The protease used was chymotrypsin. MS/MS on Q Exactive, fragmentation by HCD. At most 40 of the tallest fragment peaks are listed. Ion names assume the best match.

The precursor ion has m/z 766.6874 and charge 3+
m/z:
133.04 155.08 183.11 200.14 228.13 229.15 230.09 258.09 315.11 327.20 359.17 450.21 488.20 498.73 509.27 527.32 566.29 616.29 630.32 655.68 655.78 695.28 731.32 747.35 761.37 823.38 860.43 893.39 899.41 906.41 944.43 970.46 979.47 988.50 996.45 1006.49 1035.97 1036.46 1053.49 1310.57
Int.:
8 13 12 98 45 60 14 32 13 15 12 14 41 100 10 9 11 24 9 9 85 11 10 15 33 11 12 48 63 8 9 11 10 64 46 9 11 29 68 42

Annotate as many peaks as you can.
y4 488.20
y5 616.29
y6 731.32
y8 899.41
y8(2+) 450.21
y9 996.45
y9(2+) 498.73
y10 1053.49
y12 1310.57
y12(2+) 655.78
y17(2+) 970.46
y18(2+) 1035.97
b2 228.13
b3 359.17
b6 747.35
b7 860.43
b8 988.50
y10-NH3 1036.46
a2 200.14
int GP 155.08
int PC[Carbamidomethyl]-CO 230.09
int PC[Carbamidomethyl] 258.09
int PC[Carbamidomethyl]G 315.11
int PPADK 509.27
C(cam) immonium 133.04

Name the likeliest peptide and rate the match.
* NLMEKMLQPC[Carbamidomethyl]GPPADKPEEN	0.99

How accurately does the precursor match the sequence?
Computed m/z 766.6903, giving -3.8 ppm error.

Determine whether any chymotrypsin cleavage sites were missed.
2, C-terminal to L2 and L7.